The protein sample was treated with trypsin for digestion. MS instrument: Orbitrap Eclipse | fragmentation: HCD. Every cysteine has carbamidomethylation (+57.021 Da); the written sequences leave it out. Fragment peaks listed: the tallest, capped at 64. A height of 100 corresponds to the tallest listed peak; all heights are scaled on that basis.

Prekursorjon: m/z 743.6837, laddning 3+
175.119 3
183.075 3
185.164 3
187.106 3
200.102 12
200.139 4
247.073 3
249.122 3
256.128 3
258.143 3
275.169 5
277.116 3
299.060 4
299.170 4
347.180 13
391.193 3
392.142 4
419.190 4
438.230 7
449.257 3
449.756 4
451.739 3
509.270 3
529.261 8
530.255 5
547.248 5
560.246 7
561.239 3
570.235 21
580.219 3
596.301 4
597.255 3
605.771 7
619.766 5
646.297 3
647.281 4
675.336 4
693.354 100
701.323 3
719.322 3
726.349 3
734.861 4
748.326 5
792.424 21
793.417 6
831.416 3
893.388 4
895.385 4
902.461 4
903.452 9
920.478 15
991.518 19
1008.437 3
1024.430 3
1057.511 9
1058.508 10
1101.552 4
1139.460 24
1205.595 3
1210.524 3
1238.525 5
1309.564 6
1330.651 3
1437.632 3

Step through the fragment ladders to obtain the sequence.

The 3+ precursor ion, m/z 743.6837, has neutral mass 2228.029 Da.

Here is the y series, read from the C-terminus and starting from water plus a proton (19.018):
y2 275.169: +256.151 = possibly K + Q (order not shown)
y3 438.230: +163.061 = Y
y4 509.270: +71.040 = A
y5 596.301: +87.031 = S
y6 693.354: +97.053 = P
y7 792.424: +99.070 = V
y8 920.478: +128.054 = Q
y9 991.518: +71.040 = A
y11 1205.595: +214.077 = possibly D + V (order not shown)
Last y -> MH+ (whole peptide): 1023.44 = an unresolved gap

b-ion series, N-terminus onward, starting at 1.007 (a proton):
b2 247.073: +246.066 = possibly D + M (order not shown)
b ion 560.246: +313.173 = an unresolved gap
b ion 647.281: +87.035 = S
b ion 748.326: +101.045 = T
b ion 895.385: +147.059 = F
b ion 1024.430: +129.045 = E
b ion 1139.460: +115.030 = D
b ion 1238.525: +99.065 = V
b ion 1309.564: +71.039 = A
b ion 1437.632: +128.068 = Q

Sequence with mass gaps: {246.066}{313.173}STFEDVAQVPSAY{256.151}.

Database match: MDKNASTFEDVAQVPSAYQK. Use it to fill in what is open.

Gap 246.066 -> MD (246.067)
Gap 313.173 -> KNA (313.175)
Gap 256.151 -> QK (256.154)
Peptide mass: 2228.042 Da (calculated).

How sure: 99%
Assigned peaks: AQ internal at 200.102; b2 at 247.073; TF internal at 249.122; PSA internal at 256.128; y2-NH3 at 258.143; y2 at 275.169; FE internal at 277.116; VAQ internal at 299.170; y6(2+) at 347.180; FED internal at 392.142; PSAY internal at 419.190; y3 at 438.230; y8-H2O(2+) at 451.739; y4 at 509.270; PSAYQ internal at 547.248; b5 at 560.246; b10-H2O(2+) at 561.239; b10(2+) at 570.235; y5 at 596.301; b11(2+) at 619.766; b6 at 647.281; y6-H2O at 675.336; y6 at 693.354; b13(2+) at 719.322; b7 at 748.326; y7 at 792.424; b8 at 895.385; y8-H2O at 902.461; y8-NH3 at 903.452; y8 at 920.478; y9 at 991.518; b9 at 1024.430; b10 at 1139.460; y11 at 1205.595; b11 at 1238.525; b12 at 1309.564; b13 at 1437.632